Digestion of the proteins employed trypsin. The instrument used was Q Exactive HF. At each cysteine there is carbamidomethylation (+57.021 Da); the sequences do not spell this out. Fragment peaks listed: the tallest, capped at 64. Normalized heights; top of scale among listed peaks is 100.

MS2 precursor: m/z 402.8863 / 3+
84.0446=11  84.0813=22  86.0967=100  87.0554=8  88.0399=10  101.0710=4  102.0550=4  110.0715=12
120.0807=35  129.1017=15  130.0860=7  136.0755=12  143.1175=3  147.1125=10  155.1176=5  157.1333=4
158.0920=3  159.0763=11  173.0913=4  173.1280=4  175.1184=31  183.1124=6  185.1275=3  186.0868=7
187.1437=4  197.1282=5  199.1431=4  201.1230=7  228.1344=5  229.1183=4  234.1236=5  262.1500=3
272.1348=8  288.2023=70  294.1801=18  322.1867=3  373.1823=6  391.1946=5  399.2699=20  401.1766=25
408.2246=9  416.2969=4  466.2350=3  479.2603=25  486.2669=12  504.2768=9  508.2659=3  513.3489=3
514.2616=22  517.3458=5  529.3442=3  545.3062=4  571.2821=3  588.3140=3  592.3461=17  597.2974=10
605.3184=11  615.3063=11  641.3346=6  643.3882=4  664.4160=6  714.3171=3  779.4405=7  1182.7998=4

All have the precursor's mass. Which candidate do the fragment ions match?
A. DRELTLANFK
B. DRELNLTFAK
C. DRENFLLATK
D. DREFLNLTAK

DRELTLANFK, option A. Ion matches (b and y): 9 for A, 5 for B, 3 for C and 3 for D.

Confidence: almost certain
Ion assignments:
147.11 → y1+
294.18 → y2+
408.22 → y3+
479.26 → y4+
592.35 → y5+
272.13 → b2+
401.18 → b3+
514.26 → b4+
615.31 → b5+
129.10 → y1-H2O+
130.09 → y1-NH3+
391.19 → y3-NH3+
597.30 → b5-H2O+
88.04 → a1+
373.18 → a3+
486.27 → a4+
157.13 → int. LA-CO
158.09 → int. AN-CO
185.13 → int. LA
186.09 → int. AN
84.04 → imm. E-H2O
84.08 → imm. K-NH3
86.10 → imm. L/I
87.06 → imm. N
102.06 → imm. E
120.08 → imm. F